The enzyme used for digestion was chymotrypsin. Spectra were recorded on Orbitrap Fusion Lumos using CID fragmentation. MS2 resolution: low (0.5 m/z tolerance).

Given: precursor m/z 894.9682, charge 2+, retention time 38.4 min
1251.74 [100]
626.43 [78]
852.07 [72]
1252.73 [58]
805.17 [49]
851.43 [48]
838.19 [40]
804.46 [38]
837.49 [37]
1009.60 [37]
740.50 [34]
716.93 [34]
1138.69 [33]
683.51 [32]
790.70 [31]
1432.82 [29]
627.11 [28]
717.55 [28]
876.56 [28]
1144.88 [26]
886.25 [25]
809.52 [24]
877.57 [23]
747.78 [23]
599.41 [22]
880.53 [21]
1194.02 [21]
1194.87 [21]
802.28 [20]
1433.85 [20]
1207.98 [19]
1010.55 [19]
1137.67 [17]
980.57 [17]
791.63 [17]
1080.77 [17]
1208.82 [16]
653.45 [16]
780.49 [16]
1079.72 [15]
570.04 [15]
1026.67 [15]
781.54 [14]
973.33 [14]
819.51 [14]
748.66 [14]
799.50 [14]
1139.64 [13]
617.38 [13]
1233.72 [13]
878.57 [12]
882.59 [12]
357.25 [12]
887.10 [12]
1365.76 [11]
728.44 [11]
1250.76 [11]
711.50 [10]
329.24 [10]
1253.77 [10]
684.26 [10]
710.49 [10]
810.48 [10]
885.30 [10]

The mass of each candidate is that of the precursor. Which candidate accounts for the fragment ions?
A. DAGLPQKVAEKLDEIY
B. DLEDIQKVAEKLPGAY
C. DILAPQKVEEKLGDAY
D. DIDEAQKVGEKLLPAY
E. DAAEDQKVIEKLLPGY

A
b and y ion matches: 19 for A, 4 for B, 6 for C, 3 for D and 4 for E.

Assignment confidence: very strong
Peak annotations:
  804.46 b15++
  837.49 y15++
  1009.60 b10
  716.93 y12++
  683.51 b13++
  1432.82 y12
  886.25 precursor-H2O++
  809.52 b8
  880.53 b9
  802.28 y14++
  1433.85 y12 iso1
  1010.55 b10 iso1
  1137.67 b11
  980.57 y8
  780.49 y6
  1079.72 y9
  1233.72 b12-NH3
  357.25 b4
  1365.76 b13
  1250.76 b12
  329.24 a4
  710.49 b7
  810.48 b8 iso1